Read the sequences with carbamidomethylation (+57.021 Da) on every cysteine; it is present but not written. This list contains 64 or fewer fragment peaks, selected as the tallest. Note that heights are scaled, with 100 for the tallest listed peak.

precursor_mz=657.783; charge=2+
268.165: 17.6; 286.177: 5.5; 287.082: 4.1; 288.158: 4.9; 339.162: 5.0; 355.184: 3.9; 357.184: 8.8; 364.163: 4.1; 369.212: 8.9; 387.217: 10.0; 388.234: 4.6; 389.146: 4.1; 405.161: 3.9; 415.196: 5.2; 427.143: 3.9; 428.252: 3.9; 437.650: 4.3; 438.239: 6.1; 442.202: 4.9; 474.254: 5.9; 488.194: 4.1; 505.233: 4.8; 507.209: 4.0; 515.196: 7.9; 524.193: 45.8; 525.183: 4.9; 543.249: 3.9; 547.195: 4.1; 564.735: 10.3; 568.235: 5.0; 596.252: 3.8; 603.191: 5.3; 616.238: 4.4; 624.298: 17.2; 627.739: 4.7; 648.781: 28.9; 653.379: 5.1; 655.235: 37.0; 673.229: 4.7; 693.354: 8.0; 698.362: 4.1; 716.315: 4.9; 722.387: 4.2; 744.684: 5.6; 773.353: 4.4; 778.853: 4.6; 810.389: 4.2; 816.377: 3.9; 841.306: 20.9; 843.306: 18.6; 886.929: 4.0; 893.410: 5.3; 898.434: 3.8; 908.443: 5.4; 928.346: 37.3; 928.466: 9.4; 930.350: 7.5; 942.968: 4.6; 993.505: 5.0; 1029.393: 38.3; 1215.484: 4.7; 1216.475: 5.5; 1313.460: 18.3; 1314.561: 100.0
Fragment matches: precursor at 1314.561; y4 at 524.193; y8 at 1029.393; y7 at 928.346; y5 at 655.235; precursor-H2O++ at 648.781; y6 at 841.306; b3-H2O at 268.165; y9++ at 564.735; b4 at 387.217; b4-H2O at 369.212; y8++ at 515.196; b5 at 474.254; b3 at 286.177; y10 at 1215.484; b7-H2O at 773.353; y3 at 364.163
What it could be:
1) VSVTSWMCCGK | near certain, 99%
Chemical formula: C54H87N15O17S3 | Calculated monoisotopic mass: 1313.5566 Da | Backbone bonds with an ion: 8 of 10 | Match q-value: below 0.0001 | Taxon: Akkermansia muciniphila | Order not shown by the fragments: C9-K11

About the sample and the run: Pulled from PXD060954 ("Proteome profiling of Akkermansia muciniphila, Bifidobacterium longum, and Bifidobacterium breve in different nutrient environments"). The biological material was derived from Akkermansia muciniphila ATCC BAA-835. The sample: strain: ATCC BAA-835; treatment: monoculture; medium: BHI base medium; material: cell pellet; time: 24 h. Digestion enzyme: trypsin. Instrument = timsTOF Pro.